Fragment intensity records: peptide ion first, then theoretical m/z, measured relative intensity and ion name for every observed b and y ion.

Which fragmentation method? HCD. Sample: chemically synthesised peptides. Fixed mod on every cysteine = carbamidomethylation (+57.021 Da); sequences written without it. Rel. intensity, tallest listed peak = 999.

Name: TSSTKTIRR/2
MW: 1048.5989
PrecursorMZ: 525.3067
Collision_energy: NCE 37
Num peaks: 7
175.119 999 y1
189.087 171 b2
387.751 77 y6 2+
431.267 209 y7 2+
474.783 228 y8 2+
545.352 115 y4
875.495 116 b8

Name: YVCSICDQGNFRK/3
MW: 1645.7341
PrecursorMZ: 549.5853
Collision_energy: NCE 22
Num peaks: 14
147.113 7 y1
263.139 148 b2
375.206 21 y6 2+
423.170 41 b3
510.202 3 b4
512.735 29 y8 2+
569.277 25 y9 2+
612.793 160 y10 2+
621.347 11 y5
692.808 999 y11 2+
742.343 105 y12 2+
749.405 15 y6
864.432 3 y7
898.343 3 b7

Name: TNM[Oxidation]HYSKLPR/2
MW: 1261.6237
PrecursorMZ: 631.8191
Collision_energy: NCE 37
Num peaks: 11
175.119 185 y1
216.098 325 b2
272.172 453 y2
363.133 104 b3
385.256 168 y3
450.756 362 y7 2+
513.351 99 y4
524.274 106 y8 2+
600.383 511 y5
763.446 999 y6
900.505 453 y7

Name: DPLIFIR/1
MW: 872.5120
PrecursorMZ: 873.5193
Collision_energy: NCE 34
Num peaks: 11
175.119 113 y1
213.087 16 b2
288.203 12 y2
326.171 80 b3
435.271 12 y3
439.255 37 b4
548.355 9 y4
586.324 34 b5
661.440 12 y5
699.408 7 b6
758.492 999 y6

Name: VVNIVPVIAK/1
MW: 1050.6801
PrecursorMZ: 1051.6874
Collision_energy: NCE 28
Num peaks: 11
313.187 174 b3
331.234 40 y3
426.271 460 b4
525.340 281 b5
527.355 999 y5
622.392 56 b6
626.424 92 y6
721.461 37 b7
834.545 58 b8
853.551 38 y8
905.582 29 b9

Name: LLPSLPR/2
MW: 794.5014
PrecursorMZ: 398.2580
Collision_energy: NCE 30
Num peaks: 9
175.119 34 y1
227.175 109 b2
272.172 46 y2
285.174 999 y5 2+
341.716 9 y6 2+
385.256 60 y3
472.288 216 y4
569.341 782 y5
682.425 11 y6

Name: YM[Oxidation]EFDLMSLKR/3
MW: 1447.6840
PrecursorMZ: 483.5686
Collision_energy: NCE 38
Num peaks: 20
175.119 422 y1
208.653 12 y3 2+
252.169 66 y4 2+
303.214 164 y2
311.106 147 b2
317.689 48 y5 2+
374.231 51 y6 2+
416.298 178 y3
431.744 38 y7 2+
440.149 82 b3
503.330 999 y4
505.279 25 y8 2+
569.800 6 y9 2+
587.217 27 b4
634.370 562 y5
702.244 65 b5
747.455 247 y6
862.482 279 y7
1009.550 109 y8
1138.593 29 y9

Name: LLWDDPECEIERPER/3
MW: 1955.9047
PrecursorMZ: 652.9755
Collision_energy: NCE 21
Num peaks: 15
175.119 4 y1
227.175 220 b2
401.214 2 y3
413.255 31 b3
528.282 20 b4
544.761 5 y8 2+
557.315 2 y4
609.283 5 y9 2+
643.309 27 b5
657.809 191 y10 2+
715.322 124 y11 2+
740.361 2 b6
772.836 279 y12 2+
865.876 999 y13 2+
922.418 56 y14 2+

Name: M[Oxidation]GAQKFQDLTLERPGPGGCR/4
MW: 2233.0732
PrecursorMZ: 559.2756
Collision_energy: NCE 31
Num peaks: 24
175.119 39 y1
205.064 92 b2
276.101 64 b3
340.165 25 b6 2+
350.663 23 y7 2+
400.536 15 y11 3+
428.714 53 y8 2+
461.708 118 b8 2+
493.235 204 y9 2+
518.250 41 b9 2+
519.260 34 y14 3+
549.777 500 y10 2+
600.301 999 y11 2+
610.981 59 y16 3+
653.667 62 y17 3+
656.843 250 y12 2+
677.346 109 y18 3+
679.323 44 b6
696.353 211 y19 3+
714.357 399 y13 2+
778.386 117 y14 2+
807.382 25 b7
851.920 139 y15 2+
922.409 56 b8

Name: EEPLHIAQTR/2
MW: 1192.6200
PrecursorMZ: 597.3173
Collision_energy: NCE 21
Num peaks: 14
175.119 13 y1
259.092 65 b2
356.145 16 b3
363.206 44 y6 2+
404.225 16 y3
468.275 999 y8 2+
469.229 23 b4
475.262 112 y4
532.796 89 y9 2+
606.288 53 b5
719.372 43 b6
725.405 105 y6
790.409 16 b7
935.542 102 y8

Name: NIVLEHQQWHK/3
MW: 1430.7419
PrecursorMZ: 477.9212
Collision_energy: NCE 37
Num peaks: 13
147.113 999 y1
228.134 537 b2
284.172 889 y2
327.203 121 b3
432.217 881 y6 2+
470.251 321 y3
496.738 282 y7 2+
553.281 630 y8 2+
598.310 271 y4
602.815 411 y9 2+
726.368 367 y5
863.427 455 y6
992.470 317 y7

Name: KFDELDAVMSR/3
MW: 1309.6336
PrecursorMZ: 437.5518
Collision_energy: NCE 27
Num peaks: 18
175.119 110 y1
197.099 25 y3 2+
246.634 44 y4 2+
262.151 177 y2
276.171 18 b2
282.152 11 y5 2+
374.679 11 b6 2+
391.198 32 b3
393.191 999 y3
492.260 335 y4
520.240 191 b4
563.297 222 y5
633.324 105 b5
678.324 147 y6
748.351 256 b6
791.408 35 y7
819.388 244 b7
918.457 36 b8

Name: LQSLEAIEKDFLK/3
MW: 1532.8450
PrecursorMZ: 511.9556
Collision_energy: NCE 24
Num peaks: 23
147.113 26 y1
242.150 187 b2
260.197 5 y2
329.182 12 b3
390.219 3 y6 2+
407.265 23 y3
446.761 4 y7 2+
482.279 38 y8 2+
522.292 9 y4
546.800 51 y9 2+
564.301 4 b10 2+
603.342 50 y10 2+
642.346 9 b6
646.858 999 y11 2+
650.387 18 y5
694.377 4 b12 2+
710.888 212 y12 2+
779.430 46 y6
892.514 22 y7
963.551 26 y8
1092.594 21 y9
1205.678 3 y10
1274.663 2 b11

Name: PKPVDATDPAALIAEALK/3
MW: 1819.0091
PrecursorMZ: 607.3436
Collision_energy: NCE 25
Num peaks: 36
147.113 83 y1
226.155 159 b2
260.197 30 y2
322.703 55 y6 2+
323.208 20 b3
331.234 50 y3
355.198 19 b7 2+
379.245 100 y7 2+
412.711 523 b8 2+
414.763 81 y8 2+
422.276 29 b4
460.277 106 y4
461.237 154 b9 2+
496.756 320 b10 2+
498.808 999 y10 2+
531.314 497 y5
532.275 538 b11 2+
537.303 45 b5
556.322 53 y11 2+
588.817 338 b12 2+
606.845 517 y12 2+
608.340 180 b6
644.398 758 y6
709.388 77 b7
745.398 29 b15 2+
757.482 505 y7
780.917 26 b16 2+
797.938 312 y16 2+
824.415 498 b8
828.519 518 y8
837.459 24 b17 2+
899.556 101 y9
992.505 117 b10
996.609 260 y10
1063.542 165 b11
1176.626 58 b12